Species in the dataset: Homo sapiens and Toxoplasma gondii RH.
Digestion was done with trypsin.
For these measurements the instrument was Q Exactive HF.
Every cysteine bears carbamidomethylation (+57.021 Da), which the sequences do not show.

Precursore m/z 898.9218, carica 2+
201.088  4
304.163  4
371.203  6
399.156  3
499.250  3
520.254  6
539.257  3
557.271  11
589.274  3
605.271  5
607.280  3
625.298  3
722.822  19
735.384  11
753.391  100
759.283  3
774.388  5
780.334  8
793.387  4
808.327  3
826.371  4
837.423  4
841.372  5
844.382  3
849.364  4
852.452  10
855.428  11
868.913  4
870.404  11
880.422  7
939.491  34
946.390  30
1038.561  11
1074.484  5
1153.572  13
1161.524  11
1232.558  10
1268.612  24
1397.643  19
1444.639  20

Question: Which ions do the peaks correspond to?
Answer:
* 753.391 = y7
* 939.491 = y9
* 1268.612 = y12
* 1397.643 = y13
* 1153.572 = y11
* 557.271 = y5
* 1038.561 = y10
* 735.384 = y7-H2O
* 852.452 = y8
* 520.254 = internal-PVGEH
* 371.203 = y3
* 201.088 = b2
* 539.257 = y5-H2O
* 759.283 = b7

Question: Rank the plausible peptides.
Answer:
  AEAQEDDVSVPVGEHSK, almost certain

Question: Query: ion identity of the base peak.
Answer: m/z 753.391 = y7; the last 7 residues (PVGEHSK), charge 1+.

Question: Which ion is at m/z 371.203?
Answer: m/z 371.203 corresponds to y3, i.e. the last 3 residues (HSK), charge 1+.

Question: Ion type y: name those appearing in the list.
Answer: y3, y5, y7, y8, y9, y10, y11, y12 and y13.

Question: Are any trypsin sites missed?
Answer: No missed sites.